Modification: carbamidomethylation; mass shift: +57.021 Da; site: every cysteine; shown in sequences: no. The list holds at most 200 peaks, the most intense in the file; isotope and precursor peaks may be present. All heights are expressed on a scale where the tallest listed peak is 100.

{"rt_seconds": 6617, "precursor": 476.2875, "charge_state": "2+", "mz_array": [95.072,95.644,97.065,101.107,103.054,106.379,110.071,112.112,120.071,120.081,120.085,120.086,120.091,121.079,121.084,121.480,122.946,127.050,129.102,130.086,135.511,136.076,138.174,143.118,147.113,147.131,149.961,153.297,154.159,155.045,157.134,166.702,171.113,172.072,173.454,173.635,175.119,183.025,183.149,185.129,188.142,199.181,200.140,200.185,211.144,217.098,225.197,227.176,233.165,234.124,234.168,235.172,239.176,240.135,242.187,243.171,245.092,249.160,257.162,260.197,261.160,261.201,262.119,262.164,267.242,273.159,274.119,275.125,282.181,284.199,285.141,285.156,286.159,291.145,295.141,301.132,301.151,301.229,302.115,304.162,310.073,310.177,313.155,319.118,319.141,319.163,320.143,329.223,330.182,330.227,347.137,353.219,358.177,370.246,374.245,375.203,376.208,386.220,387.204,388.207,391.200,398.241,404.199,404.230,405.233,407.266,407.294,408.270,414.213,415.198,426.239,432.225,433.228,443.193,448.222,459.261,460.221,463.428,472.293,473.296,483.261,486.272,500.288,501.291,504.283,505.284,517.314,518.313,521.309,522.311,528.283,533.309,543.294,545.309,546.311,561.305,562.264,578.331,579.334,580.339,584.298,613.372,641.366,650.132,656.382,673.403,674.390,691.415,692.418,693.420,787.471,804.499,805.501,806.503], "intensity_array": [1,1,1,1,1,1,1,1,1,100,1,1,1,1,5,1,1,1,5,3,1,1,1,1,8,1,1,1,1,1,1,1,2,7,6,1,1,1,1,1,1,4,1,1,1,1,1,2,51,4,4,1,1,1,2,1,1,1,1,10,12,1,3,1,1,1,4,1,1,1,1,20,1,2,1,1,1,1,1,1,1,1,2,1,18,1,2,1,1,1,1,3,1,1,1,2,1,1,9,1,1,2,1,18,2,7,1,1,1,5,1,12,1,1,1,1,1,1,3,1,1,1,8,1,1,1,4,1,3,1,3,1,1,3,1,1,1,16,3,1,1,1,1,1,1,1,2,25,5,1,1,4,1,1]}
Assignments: y1 at 147.11; y2 at 260.20; y3 at 407.27; y4 at 521.31; y5 at 578.33; y6 at 691.42; y7 at 804.50; b2 at 261.16; b3 at 374.25; b5 at 545.31; y1-H2O at 129.10; y1-NH3 at 130.09; y2-H2O at 242.19; y2-NH3 at 243.17; y4-NH3 at 504.28; y5-NH3 at 561.31; y6-NH3 at 674.39; y7-NH3 at 787.47; b5-NH3 at 528.28; a2 at 233.17; a5 at 517.31; int LG-CO at 143.12; int LG at 171.11; int GN at 172.07; int LL-CO at 199.18; int LL at 227.18; int NF-CO at 234.12; int NF at 262.12; int LLG at 284.20; int LGN at 285.16; int GNF at 319.14; int NFL at 375.20; int LLGN at 398.24; int LGNF at 432.23; K immonium at 101.11; F immonium at 120.08; int LL-CO M+1 at 200.19; a2 M+1 at 234.17; a2 M+2 at 235.17; y2 M+1 at 261.20; b2 M+1 at 262.16; int LGN M+1 at 286.16; int GNF M+1 at 320.14; int NFL M+1 at 376.21; y3 M+1 at 408.27; int LGNF M+1 at 433.23; y4-NH3 M+1 at 505.28; a5 M+1 at 518.31; y4 M+1 at 522.31; b5 M+1 at 546.31; y5 M+1 at 579.33; y5 M+2 at 580.34; y6 M+1 at 692.42; y6 M+2 at 693.42; y7 M+1 at 805.50; y7 M+2 at 806.50
Best candidate: FLLGNFLK (0.99)
Modifications: none; Monoisotopic mass: 950.5589 Da; Precursor error: +1.6 ppm; Explained intensity: 77%; Bonds covered: 7 of 7; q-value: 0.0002; Source protein: PRD domain protein (HMPREF0397_0764, D5RC29); Residues: 531-538; Species: Fusobacterium nucleatum; Precursor neutral mass: 950.560 Da

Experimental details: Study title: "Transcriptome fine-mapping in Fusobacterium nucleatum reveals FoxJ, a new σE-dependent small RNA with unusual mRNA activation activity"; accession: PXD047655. The sample originates from Fusobacterium nucleatum subsp. nucleatum ATCC 23726. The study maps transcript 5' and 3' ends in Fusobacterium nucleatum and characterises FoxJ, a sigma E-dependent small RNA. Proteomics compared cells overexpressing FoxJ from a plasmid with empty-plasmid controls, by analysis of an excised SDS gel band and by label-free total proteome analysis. Recorded for this sample: strain: ATCC 23726; material: cells; genome: NZ_CP028109.1. Proteins were subjected to digestion with trypsin. Mass spectrometer: Orbitrap Fusion. Fragmentation method: HCD.